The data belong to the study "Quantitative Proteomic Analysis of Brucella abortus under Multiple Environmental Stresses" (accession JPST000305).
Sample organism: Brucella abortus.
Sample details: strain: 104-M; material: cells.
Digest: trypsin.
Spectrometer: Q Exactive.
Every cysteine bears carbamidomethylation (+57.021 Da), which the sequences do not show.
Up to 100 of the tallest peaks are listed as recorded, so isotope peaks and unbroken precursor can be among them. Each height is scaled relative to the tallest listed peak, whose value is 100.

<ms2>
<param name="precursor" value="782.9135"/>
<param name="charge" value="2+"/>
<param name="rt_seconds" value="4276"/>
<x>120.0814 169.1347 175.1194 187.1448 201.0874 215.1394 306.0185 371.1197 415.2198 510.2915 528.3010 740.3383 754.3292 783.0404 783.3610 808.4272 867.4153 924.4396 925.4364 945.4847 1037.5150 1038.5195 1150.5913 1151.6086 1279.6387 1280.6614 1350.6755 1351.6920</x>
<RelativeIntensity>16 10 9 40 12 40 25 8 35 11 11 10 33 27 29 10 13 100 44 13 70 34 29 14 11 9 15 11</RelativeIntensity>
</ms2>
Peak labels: 120.0814 [F immonium], 175.1194 [y1], 187.1448 [a2], 201.0874 [AE internal], 215.1394 [b2], 415.2198 [b4], 510.2915 [b5-H2O], 528.3010 [b5], 754.3292 [y6], 867.4153 [y7], 924.4396 [y8], 925.4364 [y8 13C], 1037.5150 [y9], 1038.5195 [y9 13C], 1150.5913 [y10], 1279.6387 [y11], 1350.6755 [y12]
Plausible peptides:
* TLAEILGLSQGFCR | very strong
Monoisotopic mass: 1563.8079 Da; Matched intensity: 76%; Cleavages seen: 8 of 13; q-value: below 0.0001; Protein: 2-oxoglutarate dehydrogenase E1 component (BruAb2_0032, Q57A50); Residues: 124-137; Observed mass: 1563.812 Da; Stretches of unproven order: T1-L2, S9-C13